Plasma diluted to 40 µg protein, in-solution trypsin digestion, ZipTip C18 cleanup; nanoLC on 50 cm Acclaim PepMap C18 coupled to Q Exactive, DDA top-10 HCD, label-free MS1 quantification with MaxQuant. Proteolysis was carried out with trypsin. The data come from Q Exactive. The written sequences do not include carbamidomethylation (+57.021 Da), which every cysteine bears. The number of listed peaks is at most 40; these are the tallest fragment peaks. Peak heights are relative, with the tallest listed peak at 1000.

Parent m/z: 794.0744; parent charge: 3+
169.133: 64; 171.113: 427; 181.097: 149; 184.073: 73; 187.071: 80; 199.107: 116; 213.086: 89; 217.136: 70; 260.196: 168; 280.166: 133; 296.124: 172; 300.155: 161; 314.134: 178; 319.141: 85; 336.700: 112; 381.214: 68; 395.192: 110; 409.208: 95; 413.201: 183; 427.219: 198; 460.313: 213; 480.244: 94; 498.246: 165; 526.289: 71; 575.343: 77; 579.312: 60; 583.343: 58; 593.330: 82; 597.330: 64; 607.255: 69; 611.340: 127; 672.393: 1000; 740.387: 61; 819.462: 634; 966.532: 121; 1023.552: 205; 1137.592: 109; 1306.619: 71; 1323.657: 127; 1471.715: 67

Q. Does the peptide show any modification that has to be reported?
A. No.

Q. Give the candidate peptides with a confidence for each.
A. GLEPTVEALFGENGFFPDTVLK
Chance of being right: 99%

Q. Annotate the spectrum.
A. 171.113 b2, 181.097 internal-PT-H2O, 187.071 internal-GE, 199.107 internal-PT, 213.086 internal-PD, 260.196 y2, 296.124 internal-PDT-H2O, 300.155 b3, 314.134 internal-PDT, 319.141 internal-NGF, 336.700 y6²⁺, 413.201 internal-PDTV, 427.219 internal-EPTV, 460.313 y4, 480.244 b5-H2O, 526.289 internal-PDTVL, 575.343 y5, 579.312 b6-H2O, 597.330 b6, 611.340 internal-PTVEAL, 672.393 y6, 819.462 y7, 966.532 y8, 1023.552 y9, 1137.592 y10, 1323.657 y12

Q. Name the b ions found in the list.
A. b2, b3 and b6.

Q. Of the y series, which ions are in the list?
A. y2, y4, y5, y6, y7, y8, y9, y10 and y12.

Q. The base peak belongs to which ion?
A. For m/z 672.393, the assignment is y6: the last 6 residues (PDTVLK), charge 1+.